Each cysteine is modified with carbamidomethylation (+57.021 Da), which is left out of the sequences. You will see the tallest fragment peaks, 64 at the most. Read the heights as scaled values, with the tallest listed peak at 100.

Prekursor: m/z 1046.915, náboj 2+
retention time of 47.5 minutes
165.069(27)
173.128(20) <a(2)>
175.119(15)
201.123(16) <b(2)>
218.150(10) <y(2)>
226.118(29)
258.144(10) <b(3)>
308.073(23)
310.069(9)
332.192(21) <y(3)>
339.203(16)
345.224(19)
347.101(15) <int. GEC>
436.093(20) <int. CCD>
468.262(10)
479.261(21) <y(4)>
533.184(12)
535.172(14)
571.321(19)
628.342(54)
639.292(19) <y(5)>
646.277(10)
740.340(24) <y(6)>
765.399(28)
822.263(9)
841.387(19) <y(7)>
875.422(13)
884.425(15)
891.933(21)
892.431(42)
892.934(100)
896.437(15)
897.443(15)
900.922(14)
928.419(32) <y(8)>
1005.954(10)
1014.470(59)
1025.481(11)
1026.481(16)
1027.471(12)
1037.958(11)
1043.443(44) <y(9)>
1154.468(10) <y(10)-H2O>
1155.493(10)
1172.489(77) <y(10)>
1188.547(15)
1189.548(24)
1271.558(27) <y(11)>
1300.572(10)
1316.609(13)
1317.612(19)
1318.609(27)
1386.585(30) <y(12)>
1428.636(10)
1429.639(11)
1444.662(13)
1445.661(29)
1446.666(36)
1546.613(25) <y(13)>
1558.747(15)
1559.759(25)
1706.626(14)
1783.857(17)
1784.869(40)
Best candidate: SLGECCDVEDSTTCFNAK, near certain
PTMs: only the fixed ones
Monoisotopic mass: 2091.8184 Da
Explained intensity: 31%
Backbone bonds with an ion: 14 of 17
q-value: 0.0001
Protein: Vitamin D-binding protein (GC, P02774)
Species: Homo sapiens
Neutral mass: 2091.815 Da

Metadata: Source organism: Homo sapiens. The sample: material: depleted plasma; treatment: adalimumab; clinical group: axial spondyloarthritis, non-responder. Proteins were subjected to digestion with trypsin. Which instrument? Q Exactive HF.